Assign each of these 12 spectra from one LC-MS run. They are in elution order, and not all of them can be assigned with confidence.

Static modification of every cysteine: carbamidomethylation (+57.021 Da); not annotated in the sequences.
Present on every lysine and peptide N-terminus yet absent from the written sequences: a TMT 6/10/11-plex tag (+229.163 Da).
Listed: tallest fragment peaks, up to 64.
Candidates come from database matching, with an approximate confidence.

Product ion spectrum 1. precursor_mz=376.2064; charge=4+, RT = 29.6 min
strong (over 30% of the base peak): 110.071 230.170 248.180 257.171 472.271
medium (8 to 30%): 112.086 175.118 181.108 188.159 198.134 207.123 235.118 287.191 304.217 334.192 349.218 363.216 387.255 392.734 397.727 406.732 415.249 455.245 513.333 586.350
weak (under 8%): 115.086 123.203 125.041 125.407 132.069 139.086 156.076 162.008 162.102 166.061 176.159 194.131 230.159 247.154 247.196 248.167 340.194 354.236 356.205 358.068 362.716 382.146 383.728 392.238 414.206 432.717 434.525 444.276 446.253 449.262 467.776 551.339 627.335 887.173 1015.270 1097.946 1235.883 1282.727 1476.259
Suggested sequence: GQGPRS(ph)PHK
Posterior probability: 99%
Alternative assignments: none
Monoisotopic mass: 1500.7968 Da
Matched intensity: 51%
Protein match: Nucleolar protein 9 (NOP9, Q86U38)
Organism: Homo sapiens
Peak identities:
110.071,immonium H
112.086,immonium R-NH3
230.170,intact tag
257.171,y2^2+
287.191,b1
363.216,b5^2+
387.255,a2
397.727,b6-H3PO4^2+
415.249,b2
444.276,a3
446.253,b7-H3PO4^2+
455.245,b3-NH3
472.271,b3
513.333,y2

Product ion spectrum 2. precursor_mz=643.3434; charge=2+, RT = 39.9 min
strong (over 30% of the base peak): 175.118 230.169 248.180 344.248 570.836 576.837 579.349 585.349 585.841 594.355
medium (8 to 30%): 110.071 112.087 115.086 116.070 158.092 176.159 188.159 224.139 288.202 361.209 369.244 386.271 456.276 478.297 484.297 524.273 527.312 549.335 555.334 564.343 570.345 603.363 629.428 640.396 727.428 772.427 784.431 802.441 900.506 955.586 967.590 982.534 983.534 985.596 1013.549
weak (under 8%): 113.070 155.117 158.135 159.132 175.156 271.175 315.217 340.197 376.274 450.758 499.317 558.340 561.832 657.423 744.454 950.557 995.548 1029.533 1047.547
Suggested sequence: RSALSSS(ph)LR
Posterior probability: 85%
Alternative assignments: RSALSS(ph)SLR (15%)
Monoisotopic mass: 1284.6754 Da
Matched intensity: 38%
Protein match: IQ motif and SEC7 domain-containing protein 1 (IQSEC1, Q6DN90)
Organism: Homo sapiens
Peak identities under the best match:
112.087,immonium R-NH3
158.092,y1-NH3
175.118,y1
230.169,intact tag
271.175,y2-NH3
288.202,y2
386.271,b1
450.758,b7-H3PO4^2+
456.276,b2-NH3
527.312,b3-NH3
594.355,precursor-H3PO4^2+
629.428,a4
640.396,b4-NH3
657.423,b4
727.428,b5-NH3
744.454,b5
802.441,y8-H3PO4
900.506,b7-H3PO4

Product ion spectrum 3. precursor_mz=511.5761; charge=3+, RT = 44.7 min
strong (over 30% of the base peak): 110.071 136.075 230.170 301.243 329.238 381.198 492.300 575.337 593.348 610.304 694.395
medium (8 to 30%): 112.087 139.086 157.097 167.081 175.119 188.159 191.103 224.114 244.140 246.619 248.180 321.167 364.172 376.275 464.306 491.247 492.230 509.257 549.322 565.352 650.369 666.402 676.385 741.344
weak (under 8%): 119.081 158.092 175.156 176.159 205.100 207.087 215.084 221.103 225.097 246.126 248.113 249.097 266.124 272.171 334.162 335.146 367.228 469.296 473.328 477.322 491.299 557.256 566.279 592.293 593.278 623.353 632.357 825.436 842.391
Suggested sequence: VYTTMTQHS(ph)R
Posterior probability: 99%
Alternative assignments: none
Monoisotopic mass: 1531.7057 Da
Matched intensity: 70%
Protein match: Protein AHNAK2 (AHNAK2, Q8IVF2)
Organism: Homo sapiens
Peak identities:
110.071,immonium H
112.087,immonium R-NH3
136.075,immonium Y
158.092,y1-NH3
175.119,y1
191.103,y3-H3PO4^2+
230.170,intact tag
244.140,y2-H3PO4
266.124,QH internal
301.243,a1
329.238,b1
381.198,y3-H3PO4
464.306,a2
492.300,b2
509.257,y4-H3PO4
565.352,a3
575.337,b3-H2O
593.348,b3
610.304,y5-H3PO4
666.402,a4
676.385,b4-H2O
694.395,b4
741.344,y6-H3PO4
825.436,b5
842.391,y7-H3PO4

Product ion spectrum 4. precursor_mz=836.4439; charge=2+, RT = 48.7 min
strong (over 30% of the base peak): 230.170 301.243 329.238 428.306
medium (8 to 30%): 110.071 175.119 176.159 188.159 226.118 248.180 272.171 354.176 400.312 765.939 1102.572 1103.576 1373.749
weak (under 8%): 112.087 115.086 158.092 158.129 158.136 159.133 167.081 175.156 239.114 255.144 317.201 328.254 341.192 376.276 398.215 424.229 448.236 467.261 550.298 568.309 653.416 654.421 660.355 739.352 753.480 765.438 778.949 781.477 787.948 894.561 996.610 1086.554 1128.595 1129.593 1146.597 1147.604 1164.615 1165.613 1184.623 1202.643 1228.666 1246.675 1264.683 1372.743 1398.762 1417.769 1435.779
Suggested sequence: VVPQQITHTS(ph)PR
Posterior probability: 90%
Alternative assignments: VVPQQIT(ph)HTSPR (5%)
Monoisotopic mass: 1670.8708 Da
Matched intensity: 63%
Protein match: Histone deacetylase complex subunit SAP130 (SAP130, Q9H0E3)
Organism: Homo sapiens
Peak identities under the best match:
110.071,immonium H
112.087,immonium R-NH3
158.092,y1-NH3
175.119,y1
226.118,PQ internal
230.170,intact tag
239.114,TH internal
255.144,y2-NH3
272.171,y2
301.243,a1
329.238,b1
341.192,y3-H3PO4
354.176,PQQ internal
400.312,a2
428.306,b2
467.261,PQQI internal
568.309,PQQIT internal
653.416,b4
753.480,a5
781.477,b5
894.561,b6
1146.597,y10-H3PO4

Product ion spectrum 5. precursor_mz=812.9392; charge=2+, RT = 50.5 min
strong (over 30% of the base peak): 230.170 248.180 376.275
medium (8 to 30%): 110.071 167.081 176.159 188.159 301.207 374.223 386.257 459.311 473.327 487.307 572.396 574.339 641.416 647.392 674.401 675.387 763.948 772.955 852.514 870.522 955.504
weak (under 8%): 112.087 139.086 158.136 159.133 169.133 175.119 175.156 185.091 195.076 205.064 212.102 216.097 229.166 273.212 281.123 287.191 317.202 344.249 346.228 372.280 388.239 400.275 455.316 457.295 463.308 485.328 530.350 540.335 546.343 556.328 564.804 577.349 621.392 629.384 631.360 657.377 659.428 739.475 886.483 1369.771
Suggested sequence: GSISTPNS(ph)PVK
Posterior probability: 98%
Alternative assignments: none
Monoisotopic mass: 1623.8639 Da
Matched intensity: 55%
Protein match: Tetratricopeptide repeat protein 28 (TTC28, Q96AY4)
Organism: Homo sapiens
Peak identities:
230.170,intact tag
287.191,b1
346.228,a2
374.223,b2
376.275,y1
459.311,a3
487.307,b3
546.343,a4
556.328,b4-H2O
572.396,y3
574.339,b4
641.416,y4-H3PO4
647.392,a5
657.377,b5-H2O
675.387,b5
763.948,precursor-H3PO4^2+
852.514,y6-H3PO4
886.483,b7
955.504,b8-H3PO4

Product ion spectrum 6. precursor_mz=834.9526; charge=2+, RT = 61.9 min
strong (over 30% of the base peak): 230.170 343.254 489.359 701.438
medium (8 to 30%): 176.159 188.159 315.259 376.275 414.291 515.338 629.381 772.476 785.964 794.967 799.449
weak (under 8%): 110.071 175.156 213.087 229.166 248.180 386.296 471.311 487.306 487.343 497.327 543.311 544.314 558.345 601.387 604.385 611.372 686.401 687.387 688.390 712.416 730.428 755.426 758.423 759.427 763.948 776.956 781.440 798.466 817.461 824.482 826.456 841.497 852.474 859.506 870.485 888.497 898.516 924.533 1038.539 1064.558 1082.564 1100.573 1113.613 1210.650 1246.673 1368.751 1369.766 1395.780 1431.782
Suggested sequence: LATNTS(ph)APDLK
Posterior probability: 95%
Alternative assignments: none
Monoisotopic mass: 1667.8901 Da
Matched intensity: 70%
Protein match: Microtubule-associated protein 4 (MAP4, P27816)
Organism: Homo sapiens
Peak identities:
213.087,PD internal
230.170,intact tag
315.259,a1
343.254,b1
376.275,y1
386.296,a2
414.291,b2
487.343,a3
489.359,y2
497.327,b3-H2O
515.338,b3
601.387,a4
604.385,y3
611.372,b4-H2O
629.381,b4
701.438,y4
712.416,b5-H2O
730.428,b5
772.476,y5
785.964,precursor-H3PO4^2+
799.449,b6-H3PO4
841.497,y6-H3PO4
870.485,b7-H3PO4
1082.564,b9-H3PO4

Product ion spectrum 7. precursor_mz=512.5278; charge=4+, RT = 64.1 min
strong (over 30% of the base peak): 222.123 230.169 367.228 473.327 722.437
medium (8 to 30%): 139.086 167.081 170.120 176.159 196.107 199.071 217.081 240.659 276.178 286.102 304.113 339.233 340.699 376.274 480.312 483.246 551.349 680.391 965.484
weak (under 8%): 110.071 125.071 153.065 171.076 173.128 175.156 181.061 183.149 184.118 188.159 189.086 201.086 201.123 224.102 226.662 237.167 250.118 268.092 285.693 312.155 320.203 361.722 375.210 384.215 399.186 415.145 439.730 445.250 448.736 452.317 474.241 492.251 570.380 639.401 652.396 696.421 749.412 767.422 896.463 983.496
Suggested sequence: HLAESESLLTS(ph)PPK
Posterior probability: 98%
Alternative assignments: none
Monoisotopic mass: 2046.0804 Da
Matched intensity: 74%
Protein match: E3 ubiquitin-protein ligase TRIP12 (TRIP12, Q14669)
Organism: Homo sapiens
Peak identities:
110.071,immonium H
173.128,SL-CO internal
184.118,b1^2+
189.086,ES-CO internal
199.071,ES-H2O internal
201.086,AE internal
201.123,SL internal
217.081,ES internal
230.169,intact tag
237.167,y2^2+
240.659,b2^2+
276.178,b3^2+
285.693,y3^2+
286.102,SES-H2O internal
304.113,SES internal
320.203,y4-H3PO4^2+
339.233,a1
340.699,b4^2+
367.228,b1
375.210,b5-H2O^2+
376.274,y1
384.215,b5^2+
439.730,b6-H2O^2+
448.736,b6^2+
452.317,a2
473.327,y2
480.312,b2
483.246,b7-H2O^2+
492.251,b7^2+
551.349,b3
570.380,y3
639.401,y4-H3PO4
652.396,a4
680.391,b4
749.412,b5-H2O
767.422,b5
896.463,b6
965.484,b7-H2O
983.496,b7

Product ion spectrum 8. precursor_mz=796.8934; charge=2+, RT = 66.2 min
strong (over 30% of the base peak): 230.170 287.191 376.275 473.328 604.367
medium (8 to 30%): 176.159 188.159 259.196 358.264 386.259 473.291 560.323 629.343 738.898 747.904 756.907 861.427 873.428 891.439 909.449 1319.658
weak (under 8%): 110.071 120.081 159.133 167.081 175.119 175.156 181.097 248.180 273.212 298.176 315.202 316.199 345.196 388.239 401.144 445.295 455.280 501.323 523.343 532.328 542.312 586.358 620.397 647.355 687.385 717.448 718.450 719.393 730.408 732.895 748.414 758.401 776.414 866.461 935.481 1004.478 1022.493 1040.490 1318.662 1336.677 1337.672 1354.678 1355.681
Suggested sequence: GVSSS(ph)FDMPK
Posterior probability: 95%
Alternative assignments: none
Monoisotopic mass: 1591.7723 Da
Matched intensity: 63%
Protein match: FYVE, RhoGEF and PH domain-containing protein 6 (FGD6, Q6ZV73)
Organism: Homo sapiens
Peak identities:
120.081,immonium F
230.170,intact tag
259.196,a1
287.191,b1
358.264,a2
376.275,y1
386.259,b2
445.295,a3
455.280,b3-H2O
473.291,b3
473.328,y2
532.328,a4
542.312,b4-H2O
560.323,b4
586.358,y3-H2O
604.367,y3
629.343,b5-H3PO4
719.393,y4
747.904,precursor-H3PO4^2+
776.414,b6-H3PO4
866.461,y5
891.439,b7-H3PO4
935.481,y6-H3PO4

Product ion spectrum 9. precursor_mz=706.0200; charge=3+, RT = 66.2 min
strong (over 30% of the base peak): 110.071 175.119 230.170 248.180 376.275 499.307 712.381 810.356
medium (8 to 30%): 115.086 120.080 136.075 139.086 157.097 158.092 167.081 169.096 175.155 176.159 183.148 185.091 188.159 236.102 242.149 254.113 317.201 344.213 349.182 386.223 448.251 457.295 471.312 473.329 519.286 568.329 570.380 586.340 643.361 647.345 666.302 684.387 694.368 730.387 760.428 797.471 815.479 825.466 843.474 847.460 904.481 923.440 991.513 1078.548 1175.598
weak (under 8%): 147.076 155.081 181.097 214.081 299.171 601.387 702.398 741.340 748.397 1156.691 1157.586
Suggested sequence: SS(ph)ISGSLPSSGSLQAVSSR
Posterior probability: 95%
Alternative assignments: none
Monoisotopic mass: 2115.0412 Da
Matched intensity: 48%
Protein match: Rab11 family-interacting protein 5 (RAB11FIP5, Q9BXF6)
Organism: Homo sapiens
Peak identities:
158.092,y1-NH3
175.119,y1
230.170,intact tag
299.171,QAV internal
317.201,b1
349.182,y3
386.223,b2-H3PO4
448.251,y4
499.307,b3-H3PO4
519.286,y5
586.340,b4-H3PO4
643.361,b5-H3PO4
647.345,y6
666.302,b4-H2O
730.387,b6-H3PO4
741.340,b5
760.428,y7
810.356,b6-H2O
843.474,b7-H3PO4
847.460,y8
904.481,y9
923.440,b7-H2O
991.513,y10
1078.548,y11
1157.586,y12-H2O
1175.598,y12

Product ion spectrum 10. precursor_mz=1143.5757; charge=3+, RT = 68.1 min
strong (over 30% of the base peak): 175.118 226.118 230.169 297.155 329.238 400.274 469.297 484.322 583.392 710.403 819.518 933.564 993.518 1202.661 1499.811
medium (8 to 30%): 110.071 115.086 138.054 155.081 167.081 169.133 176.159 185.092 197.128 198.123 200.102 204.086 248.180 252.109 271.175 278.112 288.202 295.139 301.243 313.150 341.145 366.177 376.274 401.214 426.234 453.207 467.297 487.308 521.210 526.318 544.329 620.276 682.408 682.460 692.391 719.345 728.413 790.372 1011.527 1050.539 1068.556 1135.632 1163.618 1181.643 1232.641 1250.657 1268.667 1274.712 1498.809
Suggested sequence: VASGPSPGEGISPQS(ph)AQAPQAPGDNHVVPVLR
Posterior probability: 70%
Alternative assignments: VASGPSPGEGIS(ph)PQSAQAPQAPGDNHVVPVLR (30%)
Protein match: Major vault protein (MVP, Q14764)
Organism: Homo sapiens
Peak identities under the best match:
110.071,immonium H
155.081,GP internal
167.081,PS-H2O internal
169.133,VP-CO internal
175.118,y1
185.092,PS internal
197.128,VP internal
198.123,PQ-CO internal
200.102,AQ internal
226.118,PQ internal
230.169,intact tag
252.109,NH internal
271.175,y2-NH3
288.202,y2
295.139,SPQ-H2O internal
297.155,QAP internal
301.243,a1
313.150,SPQ internal
329.238,b1
341.145,PGEG internal
400.274,b2
426.234,ISPQ internal
467.297,y4-NH3
469.297,b3-H2O
484.322,y4
487.308,b3
521.210,PGDNH internal
526.318,b4-H2O
544.329,b4
583.392,y5
620.276,PGDNHV internal
682.460,y6
710.403,b6-H2O
728.413,b6
819.518,y7
933.564,y8
993.518,b9-H2O
1011.527,b9
1050.539,b10-H2O
1068.556,b10
1163.618,b11-H2O
1181.643,b11
1202.661,y11
1250.657,b12-H2O
1268.667,b12
1498.809,y14

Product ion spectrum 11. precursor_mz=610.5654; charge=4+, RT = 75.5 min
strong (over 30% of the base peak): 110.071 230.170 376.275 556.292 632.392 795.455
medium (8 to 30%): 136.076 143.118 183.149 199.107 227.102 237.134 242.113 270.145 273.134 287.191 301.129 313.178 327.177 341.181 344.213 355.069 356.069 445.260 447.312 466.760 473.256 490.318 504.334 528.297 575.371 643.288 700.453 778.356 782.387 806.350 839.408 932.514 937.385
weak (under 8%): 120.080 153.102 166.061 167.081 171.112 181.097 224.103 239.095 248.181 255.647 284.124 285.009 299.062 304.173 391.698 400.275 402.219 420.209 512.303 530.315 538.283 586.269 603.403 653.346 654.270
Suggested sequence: GGET(ph)PEGLATSVVHYGAGAK
Posterior probability: 99%
Alternative assignments: none
Monoisotopic mass: 2438.2249 Da
Matched intensity: 69%
Protein match: Proline-rich protein 12 (PRR12, Q9ULL5)
Organism: Homo sapiens
Peak identities:
110.071,immonium H
136.076,immonium Y
143.118,GL-CO internal
171.112,GL internal
199.107,PE-CO internal
227.102,PE internal
230.170,intact tag
237.134,VH internal
273.134,HY-CO internal
284.124,PEG internal
287.191,b1
301.129,HY internal
344.213,b2
376.275,y1
445.260,a3
447.312,y2
466.760,y7^2+
473.256,b3
504.334,y3
556.292,b4-H3PO4
575.371,y4
632.392,y5
653.346,b5-H3PO4
654.270,b4
782.387,b6-H3PO4
795.455,y6
839.408,b7-H3PO4
932.514,y7
937.385,b7

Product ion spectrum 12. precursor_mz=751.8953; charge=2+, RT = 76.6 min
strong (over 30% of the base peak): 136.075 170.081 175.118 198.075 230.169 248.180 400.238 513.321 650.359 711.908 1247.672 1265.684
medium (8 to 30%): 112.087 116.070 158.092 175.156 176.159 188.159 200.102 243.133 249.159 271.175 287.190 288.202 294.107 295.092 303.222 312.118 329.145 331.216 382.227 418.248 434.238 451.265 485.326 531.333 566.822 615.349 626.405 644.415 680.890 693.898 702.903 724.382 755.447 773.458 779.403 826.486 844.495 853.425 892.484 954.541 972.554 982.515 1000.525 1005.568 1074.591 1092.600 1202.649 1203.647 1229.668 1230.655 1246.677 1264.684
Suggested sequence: TS(ph)IIEAQYLR
Posterior probability: 98%
Alternative assignments: none
Monoisotopic mass: 1501.7745 Da
Matched intensity: 45%
Protein match: Protein RRP5 homolog (PDCD11, Q14690)
Organism: Homo sapiens
Peak identities:
112.087,immonium R-NH3
136.075,immonium Y
158.092,y1-NH3
175.118,y1
230.169,intact tag
271.175,y2-NH3
288.202,y2
303.222,a1
329.145,EAQ internal
331.216,b1
400.238,b2-H3PO4
434.238,y3-NH3
451.265,y3
513.321,b3-H3PO4
626.405,b4-H3PO4
650.359,y5
702.903,precursor-H3PO4^2+
724.382,b4
755.447,b5-H3PO4
779.403,y6
826.486,b6-H3PO4
853.425,b5
892.484,y7
954.541,b7-H3PO4
1005.568,y8
1074.591,y9-H3PO4

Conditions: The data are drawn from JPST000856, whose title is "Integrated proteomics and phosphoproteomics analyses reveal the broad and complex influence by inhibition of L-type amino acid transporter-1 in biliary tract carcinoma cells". Biological source: Homo sapiens. The sample: strain: KKU-100; material: biliary tract cancer cells; extract: IMAC phosphopeptide enrichment. Proteins were digested with trypsin. Tandem mass spectra were obtained on Q Exactive.